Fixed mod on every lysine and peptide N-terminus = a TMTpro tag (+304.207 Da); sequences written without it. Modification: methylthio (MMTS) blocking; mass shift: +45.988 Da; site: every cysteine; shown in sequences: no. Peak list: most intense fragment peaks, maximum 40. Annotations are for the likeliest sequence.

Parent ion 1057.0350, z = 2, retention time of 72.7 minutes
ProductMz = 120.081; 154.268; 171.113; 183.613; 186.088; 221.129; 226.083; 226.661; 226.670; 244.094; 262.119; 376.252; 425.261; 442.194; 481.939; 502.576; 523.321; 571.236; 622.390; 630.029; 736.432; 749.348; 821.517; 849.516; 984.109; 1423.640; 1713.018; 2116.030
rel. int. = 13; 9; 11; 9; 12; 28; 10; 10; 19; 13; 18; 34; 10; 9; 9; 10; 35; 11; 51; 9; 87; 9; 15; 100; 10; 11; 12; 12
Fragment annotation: {"Imm-F": 120.081, "int. NA": 186.088, "int. EN-H2O": 226.083, "int. EN": 244.094, "int. FN": 262.119, "b1": 376.252, "int. PTEN": 442.194, "b2": 523.321, "int. PTENE": 571.236, "b3": 622.390, "b4": 736.432, "a5": 821.517, "b5": 849.516}
Possible peptides:
* AFVNLPTENELTFNAE, 90%
Calculated mass: 2112.0700 Da | Matched intensity: 70% | Bond coverage: 5 of 15 | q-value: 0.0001 | Protein match: Nck-associated protein 1 (NCKAP1, Q9Y2A7) | Organism: Homo sapiens | Order taken from the database: P6-E16

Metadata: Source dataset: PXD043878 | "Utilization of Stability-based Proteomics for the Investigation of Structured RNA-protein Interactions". The sample under study is from Homo sapiens. Sample conditions: strain: LNCaP; material: nuclear lysate. Digestion of the proteins employed trypsin. MS/MS on Orbitrap Exploris 480, fragmentation by HCD.